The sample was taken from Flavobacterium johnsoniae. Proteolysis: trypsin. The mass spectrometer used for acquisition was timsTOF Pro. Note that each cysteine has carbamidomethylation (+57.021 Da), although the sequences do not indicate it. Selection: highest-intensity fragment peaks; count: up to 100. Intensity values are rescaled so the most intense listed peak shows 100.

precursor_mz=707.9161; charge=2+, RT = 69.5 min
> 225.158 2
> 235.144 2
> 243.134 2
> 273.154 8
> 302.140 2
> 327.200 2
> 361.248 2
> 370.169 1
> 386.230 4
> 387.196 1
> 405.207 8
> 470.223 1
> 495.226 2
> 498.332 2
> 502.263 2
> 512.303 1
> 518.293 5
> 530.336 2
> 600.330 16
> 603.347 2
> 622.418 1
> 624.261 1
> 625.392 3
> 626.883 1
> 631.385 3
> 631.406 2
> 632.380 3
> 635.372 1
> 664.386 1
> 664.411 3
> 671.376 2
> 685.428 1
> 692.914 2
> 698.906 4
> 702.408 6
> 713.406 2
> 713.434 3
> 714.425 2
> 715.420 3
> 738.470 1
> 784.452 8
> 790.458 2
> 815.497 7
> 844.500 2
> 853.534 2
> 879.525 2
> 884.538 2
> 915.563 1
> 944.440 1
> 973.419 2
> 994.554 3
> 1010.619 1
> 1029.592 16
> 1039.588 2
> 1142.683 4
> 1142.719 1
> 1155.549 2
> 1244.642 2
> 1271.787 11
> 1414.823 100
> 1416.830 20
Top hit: SGKIDVLALIGNSK - secure, 99%
PTMs: none
Elemental formula: C62H111N17O20
Calculated monoisotopic mass: 1413.8191 Da
Explained intensity: 65%
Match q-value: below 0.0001
Neutral mass: 1413.818 Da
Order not fixed by the main ion series: G2-K3, D5-V6, G11-K14
Peak annotations:
- y4, 405.207
- y5, 518.293
- y6, 631.385
- y7, 702.408
- y8, 815.497
- y10, 1029.592
- y11, 1142.683
- y13^2+, 664.411
- b3, 273.154
- b4, 386.230
- b6, 600.330
- b7, 713.406
- b8, 784.452
- b10, 1010.619
- y4-H2O, 387.196
- y12-H2O^2+, 626.883
- b9-H2O, 879.525
- parent-H2O^2+, 698.906
- parent, 1414.823